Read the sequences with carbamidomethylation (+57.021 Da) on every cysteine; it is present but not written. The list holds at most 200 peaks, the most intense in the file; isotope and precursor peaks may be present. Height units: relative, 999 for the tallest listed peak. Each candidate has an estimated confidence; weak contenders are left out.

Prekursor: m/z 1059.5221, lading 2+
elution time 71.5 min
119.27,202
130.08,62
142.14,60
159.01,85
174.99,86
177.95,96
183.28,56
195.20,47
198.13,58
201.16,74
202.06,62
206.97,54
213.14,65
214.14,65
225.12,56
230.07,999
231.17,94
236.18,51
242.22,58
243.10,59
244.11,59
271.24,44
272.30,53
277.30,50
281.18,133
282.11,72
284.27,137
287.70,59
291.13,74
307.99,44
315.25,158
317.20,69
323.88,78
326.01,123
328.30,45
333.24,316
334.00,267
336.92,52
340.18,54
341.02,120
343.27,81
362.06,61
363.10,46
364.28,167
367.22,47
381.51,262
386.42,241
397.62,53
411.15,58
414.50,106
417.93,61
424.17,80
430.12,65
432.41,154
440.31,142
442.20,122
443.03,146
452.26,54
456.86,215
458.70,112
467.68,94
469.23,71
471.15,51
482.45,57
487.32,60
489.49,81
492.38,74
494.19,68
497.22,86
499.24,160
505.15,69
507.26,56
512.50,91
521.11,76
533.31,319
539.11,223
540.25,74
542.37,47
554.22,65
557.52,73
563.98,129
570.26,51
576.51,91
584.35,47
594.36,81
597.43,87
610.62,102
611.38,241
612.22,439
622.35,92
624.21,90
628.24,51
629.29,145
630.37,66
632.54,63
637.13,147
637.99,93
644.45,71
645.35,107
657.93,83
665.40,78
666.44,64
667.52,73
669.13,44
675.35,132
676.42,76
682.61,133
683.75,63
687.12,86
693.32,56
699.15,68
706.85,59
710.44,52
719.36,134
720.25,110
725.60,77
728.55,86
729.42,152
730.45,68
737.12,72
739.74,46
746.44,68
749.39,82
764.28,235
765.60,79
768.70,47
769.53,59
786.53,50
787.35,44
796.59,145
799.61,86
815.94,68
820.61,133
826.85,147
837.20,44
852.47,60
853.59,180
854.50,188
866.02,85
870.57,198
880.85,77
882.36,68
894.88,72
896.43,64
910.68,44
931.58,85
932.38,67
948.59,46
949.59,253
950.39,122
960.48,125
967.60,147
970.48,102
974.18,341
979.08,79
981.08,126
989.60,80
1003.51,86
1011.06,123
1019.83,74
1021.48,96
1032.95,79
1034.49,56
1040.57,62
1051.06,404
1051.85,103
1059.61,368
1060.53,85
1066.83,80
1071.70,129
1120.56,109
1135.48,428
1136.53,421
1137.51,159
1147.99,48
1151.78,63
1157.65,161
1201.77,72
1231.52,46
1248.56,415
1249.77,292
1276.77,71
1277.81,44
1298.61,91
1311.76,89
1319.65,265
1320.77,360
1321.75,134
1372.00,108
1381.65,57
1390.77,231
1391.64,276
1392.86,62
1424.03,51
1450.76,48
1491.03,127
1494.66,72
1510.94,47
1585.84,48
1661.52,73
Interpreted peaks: 333.24 is y2 +WK | 432.41 is y3 +V | 533.31 is y4 +T | 719.36 is y6 +GE | 820.61 is y7 +T | 949.59 is y8 +E | 1135.48 is y10 +N[Deamidated]A | 1248.56 is y11 +L | 1319.65 is y12 +A | 1390.77 is y13 +A | 230.07 is b2 +TQ | 343.27 is b3 +L | 629.29 is b6 +DGN | 728.55 is b7 +V | 799.61 is b8 +A | 870.57 is b9 +A | 1298.61 is b13 | 130.08 is y1-NH3 | 645.35 is y5-NH3 | 1003.51 is y9-NH3 | 213.14 is b2-NH3 | 440.31 is b4-H2O | 497.22 is b5-H2O | 611.38 is b6-H2O | 612.22 is b6-NH3 | 710.44 is b7-H2O | 852.47 is b9-H2O | 1381.65 is b14-H2O | 487.32 is a5 | 315.25 is a3 or y2-H2O | 159.01 is immonium W | 630.37 is b6+i | 950.39 is y8+i
Top hit: TQLDGNVAALN[Deamidated]AETGETVWK
Probability: 75%
Other possibilities: something else - 25%

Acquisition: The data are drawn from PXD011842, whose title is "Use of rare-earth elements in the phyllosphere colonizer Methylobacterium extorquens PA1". The sample is from Methylorubrum extorquens PA1. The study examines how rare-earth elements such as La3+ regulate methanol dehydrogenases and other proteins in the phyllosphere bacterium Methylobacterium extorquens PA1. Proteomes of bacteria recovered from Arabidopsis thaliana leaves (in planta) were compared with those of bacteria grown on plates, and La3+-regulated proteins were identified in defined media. Experimental condition: strain: PA1; material: bacterial cells. The protease here was trypsin. Fragmentation: HCD; instrument: Orbitrap Fusion. Fragments were measured at unit resolution, so match them within 0.5 m/z.